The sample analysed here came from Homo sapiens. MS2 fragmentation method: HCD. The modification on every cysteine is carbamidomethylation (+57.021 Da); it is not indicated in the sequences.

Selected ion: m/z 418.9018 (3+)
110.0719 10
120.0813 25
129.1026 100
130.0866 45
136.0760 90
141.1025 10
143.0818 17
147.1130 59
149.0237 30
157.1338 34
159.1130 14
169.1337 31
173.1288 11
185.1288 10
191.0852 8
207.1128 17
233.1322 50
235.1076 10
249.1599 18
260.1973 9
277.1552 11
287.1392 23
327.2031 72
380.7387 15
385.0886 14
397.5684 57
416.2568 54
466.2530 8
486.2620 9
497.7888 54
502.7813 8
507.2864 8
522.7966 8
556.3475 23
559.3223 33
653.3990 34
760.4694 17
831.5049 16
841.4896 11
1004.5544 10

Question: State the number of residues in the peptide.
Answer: It has 11 residues.

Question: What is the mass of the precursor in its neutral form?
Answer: With 1.00728 as the proton mass, (m/z − 1.00728) × 3 = 1253.684 Da.

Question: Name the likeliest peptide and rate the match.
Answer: M(ox)LYAATRATLK (secure)

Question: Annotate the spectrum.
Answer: 129.1026 -> y1-H2O | 136.0760 -> imm(Y) | 147.1130 -> y1 | 397.5684 -> precursor-CH4SO^3+ | 416.2568 -> y8^2+ | 497.7888 -> y9^2+ | 233.1322 -> a2 | 130.0866 -> y1-NH3 | 760.4694 -> y7 | 831.5049 -> y8 | 380.7387 -> y7^2+ | 260.1973 -> y2

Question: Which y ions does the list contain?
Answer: y1, y2, y7, y8 and y9.